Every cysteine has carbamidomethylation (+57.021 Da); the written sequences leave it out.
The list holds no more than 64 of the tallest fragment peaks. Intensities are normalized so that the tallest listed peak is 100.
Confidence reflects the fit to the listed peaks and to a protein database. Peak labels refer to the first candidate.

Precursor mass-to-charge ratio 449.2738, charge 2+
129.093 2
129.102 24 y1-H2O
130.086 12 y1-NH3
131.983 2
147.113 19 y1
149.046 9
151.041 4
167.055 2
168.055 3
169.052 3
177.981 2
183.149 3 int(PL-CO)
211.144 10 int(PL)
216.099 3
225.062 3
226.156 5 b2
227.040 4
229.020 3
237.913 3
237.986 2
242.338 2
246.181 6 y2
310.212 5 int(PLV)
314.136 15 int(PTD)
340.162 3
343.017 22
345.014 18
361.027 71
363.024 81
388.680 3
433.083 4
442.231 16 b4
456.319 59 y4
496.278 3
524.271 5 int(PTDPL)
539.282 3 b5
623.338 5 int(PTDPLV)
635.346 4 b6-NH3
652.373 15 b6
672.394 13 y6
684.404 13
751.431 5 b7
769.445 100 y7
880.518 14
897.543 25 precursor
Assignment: KPTDPLVK
Assignment confidence: high, 99%
Competing matches: nothing close
Theoretical neutral mass: 896.5331 Da
Error: -0.1 ppm
Share of listed intensity explained: 56%
Backbone bonds with an ion: 6 of 7
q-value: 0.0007
Observed mass: 896.533 Da
Order not shown by the fragments: T3-D4

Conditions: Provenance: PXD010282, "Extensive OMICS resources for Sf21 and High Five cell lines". Species listed for the study: Spodoptera frugiperda and Trichoplusia ni. The sample: strain: High Five; material: cells; extract: tryptic peptides, high pH reversed-phase prefractionated; method: MaxQuant Andromeda peak list, HCD FTMS. The enzyme used for digestion was trypsin. Multiply charged fragments may be listed at their singly charged m/z, since the data were charge-deconvoluted.